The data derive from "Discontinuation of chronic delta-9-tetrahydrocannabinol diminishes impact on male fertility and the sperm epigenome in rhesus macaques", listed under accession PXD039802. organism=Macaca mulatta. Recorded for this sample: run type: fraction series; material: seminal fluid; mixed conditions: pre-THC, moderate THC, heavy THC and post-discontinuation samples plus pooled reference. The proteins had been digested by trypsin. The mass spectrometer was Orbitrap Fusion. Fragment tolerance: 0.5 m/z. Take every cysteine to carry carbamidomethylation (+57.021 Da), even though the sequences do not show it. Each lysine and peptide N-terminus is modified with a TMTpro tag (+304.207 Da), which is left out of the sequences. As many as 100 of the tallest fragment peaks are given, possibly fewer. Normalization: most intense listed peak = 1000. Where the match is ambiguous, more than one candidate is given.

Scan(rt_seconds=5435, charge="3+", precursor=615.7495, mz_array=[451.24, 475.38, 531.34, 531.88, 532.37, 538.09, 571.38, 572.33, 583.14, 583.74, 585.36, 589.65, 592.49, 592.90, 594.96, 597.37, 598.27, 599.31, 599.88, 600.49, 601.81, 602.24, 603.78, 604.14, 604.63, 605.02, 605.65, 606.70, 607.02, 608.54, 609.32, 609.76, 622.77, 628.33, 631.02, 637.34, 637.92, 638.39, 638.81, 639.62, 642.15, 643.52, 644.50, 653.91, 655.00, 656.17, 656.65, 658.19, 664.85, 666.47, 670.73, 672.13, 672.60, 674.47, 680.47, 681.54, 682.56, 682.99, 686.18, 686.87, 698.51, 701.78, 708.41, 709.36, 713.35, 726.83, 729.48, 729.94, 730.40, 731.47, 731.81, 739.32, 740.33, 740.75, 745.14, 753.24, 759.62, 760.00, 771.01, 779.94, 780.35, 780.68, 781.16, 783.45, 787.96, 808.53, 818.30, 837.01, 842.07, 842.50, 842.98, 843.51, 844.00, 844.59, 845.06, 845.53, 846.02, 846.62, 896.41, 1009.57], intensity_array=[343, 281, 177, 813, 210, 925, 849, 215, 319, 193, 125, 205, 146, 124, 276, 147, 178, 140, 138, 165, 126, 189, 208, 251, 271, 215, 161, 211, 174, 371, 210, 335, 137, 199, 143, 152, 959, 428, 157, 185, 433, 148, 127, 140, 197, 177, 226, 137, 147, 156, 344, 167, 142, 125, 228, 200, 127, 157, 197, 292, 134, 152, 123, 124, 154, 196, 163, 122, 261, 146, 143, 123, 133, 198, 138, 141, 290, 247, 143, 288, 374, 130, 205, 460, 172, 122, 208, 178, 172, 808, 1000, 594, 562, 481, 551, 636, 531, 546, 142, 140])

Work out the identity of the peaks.
y(5) 571.38, y(7) +PD 783.45, y(8) +L 896.41, y(9) +I 1009.57, b(4)^2+ 531.88, b(6)^2+ +PD 637.92, b(8)^2+ +LA 729.94, y(5) isotope 572.33

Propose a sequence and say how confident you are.
KVILPDLAVLR
Conf.: fairly confident, 90%

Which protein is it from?
1-phosphatidylinositol 4,5-bisphosphate phosphodiesterase (PLCB4, H9FVW1), residues 773 to 783; it is shared, with other genes numbering 1.

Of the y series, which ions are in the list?
y5, y7, y8 and y9.